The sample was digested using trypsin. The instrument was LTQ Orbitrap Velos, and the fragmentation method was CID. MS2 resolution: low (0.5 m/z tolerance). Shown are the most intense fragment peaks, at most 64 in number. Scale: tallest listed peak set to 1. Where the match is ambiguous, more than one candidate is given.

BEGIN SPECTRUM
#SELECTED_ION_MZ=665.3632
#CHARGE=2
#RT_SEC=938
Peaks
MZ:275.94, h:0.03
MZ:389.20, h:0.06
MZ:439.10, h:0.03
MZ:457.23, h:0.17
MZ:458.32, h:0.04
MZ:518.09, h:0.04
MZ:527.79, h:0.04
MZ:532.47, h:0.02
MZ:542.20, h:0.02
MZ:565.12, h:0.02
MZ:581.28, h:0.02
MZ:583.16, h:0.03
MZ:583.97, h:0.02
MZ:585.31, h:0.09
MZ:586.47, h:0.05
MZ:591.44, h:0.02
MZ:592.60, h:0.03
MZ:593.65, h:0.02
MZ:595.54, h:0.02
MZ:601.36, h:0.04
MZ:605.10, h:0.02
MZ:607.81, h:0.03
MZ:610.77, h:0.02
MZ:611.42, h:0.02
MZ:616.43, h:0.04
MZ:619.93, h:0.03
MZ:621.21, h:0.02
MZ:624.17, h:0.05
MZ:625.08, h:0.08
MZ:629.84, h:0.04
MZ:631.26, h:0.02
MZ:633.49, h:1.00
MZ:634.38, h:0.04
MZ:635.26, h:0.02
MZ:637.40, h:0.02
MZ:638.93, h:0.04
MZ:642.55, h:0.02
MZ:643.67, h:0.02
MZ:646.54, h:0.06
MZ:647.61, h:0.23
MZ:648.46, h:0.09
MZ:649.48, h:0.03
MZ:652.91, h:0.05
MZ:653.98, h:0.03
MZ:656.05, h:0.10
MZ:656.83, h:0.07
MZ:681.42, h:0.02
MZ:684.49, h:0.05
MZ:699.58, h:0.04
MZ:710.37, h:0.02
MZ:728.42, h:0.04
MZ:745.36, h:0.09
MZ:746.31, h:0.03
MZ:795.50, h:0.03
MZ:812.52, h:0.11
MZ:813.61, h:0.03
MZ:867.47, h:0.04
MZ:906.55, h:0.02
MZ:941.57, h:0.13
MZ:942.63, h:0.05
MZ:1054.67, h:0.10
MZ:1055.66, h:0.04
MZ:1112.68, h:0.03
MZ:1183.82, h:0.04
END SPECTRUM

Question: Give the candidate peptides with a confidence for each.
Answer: M(ox)QLEQVKPAAAK (99%)

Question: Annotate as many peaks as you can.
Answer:
- 457.23: y(5)
- 941.57: y(9)
- 812.52: y(8)
- 656.05: p-H2O(2+)
- 1054.67: y(10)
- 585.31: y(6)
- 745.36: b(6)
- 389.20: b(3)
- 942.63: y(9) iso1
- 684.49: y(7)
- 1055.66: y(10) iso1
- 527.79: y(10)(2+)
- 458.32: y(5) iso1
- 728.42: b(6)-NH3
- 795.50: y(8)-NH3
- 813.61: y(8) iso1
- 1112.68: b(10)
- 746.31: b(6) iso1

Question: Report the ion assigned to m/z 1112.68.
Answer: The identity of the m/z 1112.68 peak is b(10): the first 10 residues (MQLEQVKPAA), charge 1+.

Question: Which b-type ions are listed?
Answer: b3, b6 and b10.